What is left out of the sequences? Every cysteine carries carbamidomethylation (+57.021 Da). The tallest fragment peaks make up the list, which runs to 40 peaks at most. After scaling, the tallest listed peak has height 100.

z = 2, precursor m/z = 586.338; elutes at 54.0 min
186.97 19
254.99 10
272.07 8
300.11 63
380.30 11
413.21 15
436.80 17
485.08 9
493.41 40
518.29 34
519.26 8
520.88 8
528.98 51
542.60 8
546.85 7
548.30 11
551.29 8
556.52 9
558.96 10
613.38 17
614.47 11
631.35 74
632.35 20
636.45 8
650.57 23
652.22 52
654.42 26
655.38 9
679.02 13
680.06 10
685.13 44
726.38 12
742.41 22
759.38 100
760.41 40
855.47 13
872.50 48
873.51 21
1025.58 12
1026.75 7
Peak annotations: 518.29 y4 | 631.35 y5 +I | 759.38 y6 +K | 380.30 y6^2+ | 872.50 y7 +I | 436.80 y7^2+ | 493.41 y8^2+ +L | 528.98 y9^2+ +A | 186.97 b2 +DA | 300.11 b3 +L | 413.21 b4 +I | 654.42 b6 +KI | 1025.58 b9 +KNE | 613.38 y5-H2O | 742.41 y6-NH3 | 855.47 y7-NH3 | 636.45 b6-H2O | 272.07 a3 | 519.26 y4 isotope | 632.35 y5 isotope | 655.38 b6 isotope | 760.41 y6 isotope | 873.51 y7 isotope | 1026.75 b9 isotope
Likeliest peptide: DALIKIKNEQ
Assignment confidence: 99%
Lower-ranked matches: none found
Modified residues: none
Chemical formula: C51H90N14O17
Calculated mass: 1170.6608 Da
Intensity explained: 74%
Bonds covered: 7 of 9
Source protein: Succinate dehydrogenase [ubiquinone] iron-sulfur subunit, mitochondrial (sdh2, P21911)
Protein positions: 79-88
Organism: Schizosaccharomyces pombe
Observed mass: 1170.661 Da
Order not fixed by the main ion series: K7-E9

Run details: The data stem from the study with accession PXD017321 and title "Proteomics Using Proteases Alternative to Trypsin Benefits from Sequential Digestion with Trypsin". The sample originates from Schizosaccharomyces pombe OY26. Experimental condition: strain: oy26; material: whole cell lysate; extract: in-gel digest with AspN. Digested with Asp-N. Run on LTQ Orbitrap Elite, fragmented with CID. The fragment scans are low resolution (about ±0.5 m/z).